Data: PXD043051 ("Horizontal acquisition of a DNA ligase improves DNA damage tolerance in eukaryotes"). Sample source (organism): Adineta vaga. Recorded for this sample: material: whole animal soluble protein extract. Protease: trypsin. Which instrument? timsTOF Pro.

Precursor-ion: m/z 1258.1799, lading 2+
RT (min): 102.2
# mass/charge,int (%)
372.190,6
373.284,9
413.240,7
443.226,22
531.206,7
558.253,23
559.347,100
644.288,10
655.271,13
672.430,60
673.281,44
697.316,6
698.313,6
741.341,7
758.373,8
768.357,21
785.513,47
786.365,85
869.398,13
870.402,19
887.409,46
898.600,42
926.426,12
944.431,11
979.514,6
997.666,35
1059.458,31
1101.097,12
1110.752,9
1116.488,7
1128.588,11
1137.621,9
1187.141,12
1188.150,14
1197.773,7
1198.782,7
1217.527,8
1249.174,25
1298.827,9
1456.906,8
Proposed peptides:
1) AATAQDDITGDGTTSIVLLIGELLK	0.99
Formula: C109H187N27O40; Precursor mass error: +0.9 ppm; Matched intensity: 89%; Backbone bonds with an ion: 19 of 24; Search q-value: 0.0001; Residues whose order the peaks leave open: T3-A4, G21-E22, L23-K25
Fragment assignments: 559.347 [y5+]; 786.365 [b8+]; 672.430 [y6+]; 785.513 [y7+]; 887.409 [b9+]; 673.281 [b7+]; 898.600 [y8+]; 997.666 [y9+]; 1059.458 [b11+]; 1249.174 [prec-H2O++]; 558.253 [b6+]; 443.226 [b5+]; 768.357 [b8-H2O+]; 869.398 [b9-H2O+]; 655.271 [b7-H2O+]; 1101.097 [y21++]; 1187.141 [y23++]; 926.426 [b10-H2O+]; 944.431 [b10+]; 1298.827 [y12+]; 1110.752 [y10+]; 373.284 [y3+]; 758.373 [a8+]; 1217.527 [b13+]; 1456.906 [y14+]; 1198.782 [y11+ isotope]; 1116.488 [b12+]; 1197.773 [y11+]; 413.240 [internal LIGE]; 372.190 [internal ATAQ]